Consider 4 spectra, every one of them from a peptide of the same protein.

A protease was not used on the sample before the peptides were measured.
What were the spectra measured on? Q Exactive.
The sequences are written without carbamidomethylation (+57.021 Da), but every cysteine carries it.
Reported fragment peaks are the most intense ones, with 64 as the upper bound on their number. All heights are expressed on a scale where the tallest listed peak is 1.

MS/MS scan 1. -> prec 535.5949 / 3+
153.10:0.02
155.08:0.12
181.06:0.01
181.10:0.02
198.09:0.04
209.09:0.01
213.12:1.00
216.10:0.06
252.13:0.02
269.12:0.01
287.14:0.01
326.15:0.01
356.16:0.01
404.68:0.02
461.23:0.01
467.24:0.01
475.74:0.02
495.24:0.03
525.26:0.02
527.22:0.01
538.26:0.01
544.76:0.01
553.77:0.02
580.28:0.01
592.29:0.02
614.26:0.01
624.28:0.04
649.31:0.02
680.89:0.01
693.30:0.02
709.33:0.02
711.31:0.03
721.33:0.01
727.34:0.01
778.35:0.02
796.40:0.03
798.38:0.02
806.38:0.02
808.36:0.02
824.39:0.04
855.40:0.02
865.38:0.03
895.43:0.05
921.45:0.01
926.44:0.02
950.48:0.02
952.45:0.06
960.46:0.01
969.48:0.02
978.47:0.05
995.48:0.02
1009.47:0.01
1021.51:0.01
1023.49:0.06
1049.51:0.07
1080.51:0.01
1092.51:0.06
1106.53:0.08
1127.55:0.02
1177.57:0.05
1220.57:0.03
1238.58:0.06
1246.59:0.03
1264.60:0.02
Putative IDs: {"GPPPYHESLAGASQPP": 0.99}
Annotated peaks:
m/z 213.12: y2
m/z 155.08: b2
m/z 1106.53: b11
m/z 1049.51: b10
m/z 1238.58: y12-H2O
m/z 216.10: internal SQ
m/z 978.47: b9
m/z 1177.57: b12
m/z 624.28: internal PPYHE
m/z 198.09: internal SQ-H2O
m/z 1246.59: b13-H2O
m/z 711.31: internal PPYHES
m/z 865.38: b8
m/z 495.24: internal PPYH
m/z 525.26: b10²⁺
m/z 1264.60: b13
m/z 649.31: b6
m/z 553.77: b11²⁺
m/z 252.13: b3
m/z 778.35: b7
m/z 592.29: internal PPPYH
m/z 950.48: a9
m/z 538.26: y6-H2O
m/z 269.12: internal ASQ-H2O
m/z 580.28: b12-H2O²⁺
m/z 527.22: internal PYHE
m/z 721.33: internal PPPYHE
m/z 614.26: internal PYHES
m/z 544.76: b11-H2O²⁺
m/z 287.14: internal ASQ
m/z 727.34: internal PYHESL
m/z 1021.51: a10
m/z 960.46: b9-H2O

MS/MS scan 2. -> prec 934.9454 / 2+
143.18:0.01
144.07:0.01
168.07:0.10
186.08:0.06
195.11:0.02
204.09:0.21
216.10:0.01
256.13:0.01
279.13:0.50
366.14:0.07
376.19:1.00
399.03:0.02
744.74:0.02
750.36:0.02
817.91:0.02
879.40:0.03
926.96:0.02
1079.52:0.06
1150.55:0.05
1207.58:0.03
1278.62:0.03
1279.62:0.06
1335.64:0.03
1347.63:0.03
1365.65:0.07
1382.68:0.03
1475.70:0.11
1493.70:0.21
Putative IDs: {"TGPPPYHESLAGASQPPY": 0.99}
Annotated peaks:
m/z 376.19: y3
m/z 279.13: y2
m/z 1493.70: b15
m/z 1475.70: b15-H2O
m/z 1365.65: b14
m/z 1079.52: b10
m/z 1150.55: b11
m/z 1207.58: b12
m/z 1347.63: b14-H2O
m/z 879.40: b8
m/z 1278.62: b13
m/z 750.36: b7
m/z 195.11: internal PP
m/z 256.13: b3
m/z 216.10: internal SQ

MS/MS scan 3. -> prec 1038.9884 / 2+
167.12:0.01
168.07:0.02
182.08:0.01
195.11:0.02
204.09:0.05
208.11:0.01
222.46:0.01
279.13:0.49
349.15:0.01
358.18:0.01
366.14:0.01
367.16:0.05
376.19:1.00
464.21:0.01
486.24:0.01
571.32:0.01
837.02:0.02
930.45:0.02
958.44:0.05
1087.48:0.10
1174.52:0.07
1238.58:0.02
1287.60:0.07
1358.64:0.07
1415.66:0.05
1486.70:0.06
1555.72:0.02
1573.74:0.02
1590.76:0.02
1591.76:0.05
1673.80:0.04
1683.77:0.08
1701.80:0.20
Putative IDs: {"(-17.03)-QPTGPPPYHESLAGASQPPY": 0.99}
Annotated peaks:
m/z 376.19: y3
m/z 279.13: y2
m/z 1701.80: b17
m/z 1087.48: b10
m/z 1683.77: b17-H2O
m/z 1174.52: b11
m/z 1287.60: b12
m/z 1358.64: b13
m/z 1486.70: b15
m/z 367.16: b4
m/z 1415.66: b14
m/z 958.44: b9
m/z 1673.80: a17
m/z 1573.74: b16
m/z 195.11: internal PP
m/z 1555.72: b16-H2O
m/z 1238.58: y12-H2O
m/z 930.45: a9
m/z 349.15: b4-H2O
m/z 358.18: y3-H2O
m/z 464.21: b5
m/z 486.24: y4-H2O
m/z 182.08: y1
m/z 167.12: internal PP-CO

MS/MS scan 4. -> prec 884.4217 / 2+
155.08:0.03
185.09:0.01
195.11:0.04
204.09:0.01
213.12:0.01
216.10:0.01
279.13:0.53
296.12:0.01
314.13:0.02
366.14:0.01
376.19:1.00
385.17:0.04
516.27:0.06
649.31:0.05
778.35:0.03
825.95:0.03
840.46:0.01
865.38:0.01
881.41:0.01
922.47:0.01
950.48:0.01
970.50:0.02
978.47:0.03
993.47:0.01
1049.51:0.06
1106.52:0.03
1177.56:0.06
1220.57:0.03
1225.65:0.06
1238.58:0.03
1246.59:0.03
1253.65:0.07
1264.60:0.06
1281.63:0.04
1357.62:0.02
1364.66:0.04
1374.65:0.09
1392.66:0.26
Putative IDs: {"GPPPYHESLAGASQPPY": 0.99}
Annotated peaks:
m/z 376.19: y3
m/z 279.13: y2
m/z 1392.66: b14
m/z 1374.65: b14-H2O
m/z 1049.51: b10
m/z 1264.60: b13
m/z 1177.56: b12
m/z 649.31: b6
m/z 1364.66: a14
m/z 195.11: internal PP
m/z 978.47: b9
m/z 155.08: b2
m/z 1238.58: y12-H2O
m/z 1106.52: b11
m/z 1246.59: b13-H2O
m/z 778.35: b7
m/z 216.10: internal SQ
m/z 865.38: b8

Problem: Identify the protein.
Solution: Protein shisa-5 (Shisa5, Q9D7I0, Mus musculus).

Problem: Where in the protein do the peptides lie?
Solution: QPTGPPPYHESLAGASQPPY (204-223), TGPPPYHESLAGASQPPY (206-223), GPPPYHESLAGASQPP (207-222), GPPPYHESLAGASQPPY (207-223).

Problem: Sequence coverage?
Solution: Of 235 residues, they cover 20 (9%).